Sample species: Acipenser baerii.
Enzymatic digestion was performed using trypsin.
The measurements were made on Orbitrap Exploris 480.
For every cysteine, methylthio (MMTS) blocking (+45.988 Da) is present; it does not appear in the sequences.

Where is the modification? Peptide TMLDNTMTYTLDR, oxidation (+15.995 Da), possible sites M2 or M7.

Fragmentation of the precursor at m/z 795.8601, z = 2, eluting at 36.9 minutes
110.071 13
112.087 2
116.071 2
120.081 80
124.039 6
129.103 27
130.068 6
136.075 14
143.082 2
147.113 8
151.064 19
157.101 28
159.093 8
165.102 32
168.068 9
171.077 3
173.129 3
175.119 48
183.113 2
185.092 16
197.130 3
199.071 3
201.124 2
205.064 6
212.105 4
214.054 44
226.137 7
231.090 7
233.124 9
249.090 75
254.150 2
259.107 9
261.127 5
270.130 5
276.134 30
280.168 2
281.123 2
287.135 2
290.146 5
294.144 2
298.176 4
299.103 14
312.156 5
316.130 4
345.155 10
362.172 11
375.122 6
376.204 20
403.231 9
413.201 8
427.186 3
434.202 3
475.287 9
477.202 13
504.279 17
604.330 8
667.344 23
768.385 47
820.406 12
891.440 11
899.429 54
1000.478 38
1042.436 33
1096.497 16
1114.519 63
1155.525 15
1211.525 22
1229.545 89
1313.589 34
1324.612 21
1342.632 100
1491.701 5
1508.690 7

The site that agrees with b(2) at 249.090, y(10) at 1229.545 and y(11) at 1342.632 is M2 and not M7. M2 is the modified position, so the peptide reads TM[+15.9949]LDNTMTYTLDR.

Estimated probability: 99%
Explained peaks: 112.087 is immonium R-NH3, 136.075 is immonium Y, 175.119 is y(1), 185.092 is b(2)-CH4SO, 249.090 is b(2), 261.127 is int(M[+15.9949]L), 290.146 is y(2), 298.176 is b(3)-CH4SO, 362.172 is b(3), 403.231 is y(3), 413.201 is b(4)-CH4SO, 477.202 is b(4), 504.279 is y(4), 667.344 is y(5), 768.385 is y(6), 899.429 is y(7), 1000.478 is y(8), 1114.519 is y(9), 1211.525 is y(10)-H2O, 1229.545 is y(10), 1324.612 is y(11)-H2O, 1342.632 is y(11)